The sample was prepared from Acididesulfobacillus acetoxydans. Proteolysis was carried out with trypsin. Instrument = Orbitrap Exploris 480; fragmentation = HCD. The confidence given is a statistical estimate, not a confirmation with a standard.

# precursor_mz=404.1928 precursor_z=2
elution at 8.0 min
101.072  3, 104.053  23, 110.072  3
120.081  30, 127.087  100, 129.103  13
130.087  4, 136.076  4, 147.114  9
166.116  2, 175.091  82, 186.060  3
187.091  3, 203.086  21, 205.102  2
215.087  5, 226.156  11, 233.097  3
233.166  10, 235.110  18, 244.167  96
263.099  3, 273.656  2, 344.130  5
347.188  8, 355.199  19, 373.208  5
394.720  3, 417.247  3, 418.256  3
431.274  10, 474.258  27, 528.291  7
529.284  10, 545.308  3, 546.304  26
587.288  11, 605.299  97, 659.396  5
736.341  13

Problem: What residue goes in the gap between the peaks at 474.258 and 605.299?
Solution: The difference is 131.041, which corresponds to methionine (M), residue mass 131.040.

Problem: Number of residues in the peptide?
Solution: 7 amino acid residues.

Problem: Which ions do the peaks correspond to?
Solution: y1 = 147.11, y2 = 244.17, y3 = 373.21, y4 = 474.26, y5 = 605.30, y6 = 736.34, b2 = 203.09, y1-H2O = 129.10, y1-NH3 = 130.09, y2-H2O = 226.16, y3-H2O = 355.20, y5-H2O = 587.29, a2 = 175.09, int. MT-CO = 205.10, int. MT-H2O = 215.09, int. MT = 233.10, Imm-M = 104.05

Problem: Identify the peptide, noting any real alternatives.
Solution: AMMTEPK
Estimated confidence: very strong, 99%